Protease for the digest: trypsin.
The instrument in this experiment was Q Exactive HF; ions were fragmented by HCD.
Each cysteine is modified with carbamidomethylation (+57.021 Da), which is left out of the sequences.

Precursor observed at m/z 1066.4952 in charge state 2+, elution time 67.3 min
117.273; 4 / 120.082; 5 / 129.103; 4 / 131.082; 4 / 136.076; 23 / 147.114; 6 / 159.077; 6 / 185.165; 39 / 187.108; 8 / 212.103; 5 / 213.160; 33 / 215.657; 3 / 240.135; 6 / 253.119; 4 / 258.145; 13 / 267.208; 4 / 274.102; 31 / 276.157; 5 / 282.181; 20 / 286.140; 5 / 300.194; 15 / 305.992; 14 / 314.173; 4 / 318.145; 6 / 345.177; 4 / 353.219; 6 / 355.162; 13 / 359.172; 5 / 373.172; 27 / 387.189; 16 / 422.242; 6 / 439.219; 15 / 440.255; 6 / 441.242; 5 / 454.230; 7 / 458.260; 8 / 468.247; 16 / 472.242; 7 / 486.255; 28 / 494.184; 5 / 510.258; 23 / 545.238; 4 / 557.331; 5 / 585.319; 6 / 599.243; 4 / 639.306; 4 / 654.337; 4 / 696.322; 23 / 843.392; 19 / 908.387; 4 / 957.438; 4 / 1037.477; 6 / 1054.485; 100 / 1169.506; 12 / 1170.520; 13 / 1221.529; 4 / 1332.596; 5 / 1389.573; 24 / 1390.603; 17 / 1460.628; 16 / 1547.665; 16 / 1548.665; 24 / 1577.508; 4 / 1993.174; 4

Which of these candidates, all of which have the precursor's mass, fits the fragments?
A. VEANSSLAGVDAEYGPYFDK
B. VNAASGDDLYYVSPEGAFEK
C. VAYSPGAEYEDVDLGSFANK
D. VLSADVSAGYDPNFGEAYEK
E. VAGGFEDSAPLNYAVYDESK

Final answer: D, VLSADVSAGYDPNFGEAYEK. Matching the b and y ions to the spectrum gives 1 for A, 4 for B, 1 for C, 18 for D and 1 for E.

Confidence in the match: 0.99
Ions assigned:
mz,ion
120.082,Imm-F
129.103,y1-H2O
131.082,int. SA-CO
136.076,Imm-Y
147.114,y1
159.077,int. SA
185.165,a2
187.108,int. VS
212.103,int. PN
213.160,b2
258.145,y2-H2O
274.102,int. SAD
276.157,y2
282.181,b3-H2O
286.140,int. ADV
300.194,b3
353.219,b4-H2O
359.172,int. PNF
373.172,int. SADV
387.189,int. LSAD
439.219,y3
458.260,a5
468.247,b5-H2O
486.255,b5
510.258,y4
545.238,int. PNFGE
557.331,a6
585.319,b6
639.306,y5
654.337,b7-H2O
696.322,y6
843.392,y7
908.387,y17-NH3++
957.438,y8
1037.477,y9-NH3
1054.485,y9
1169.506,y10
1170.520,y10 isotope
1332.596,y11
1389.573,y12
1460.628,y13
1547.665,y14
1548.665,y14 isotope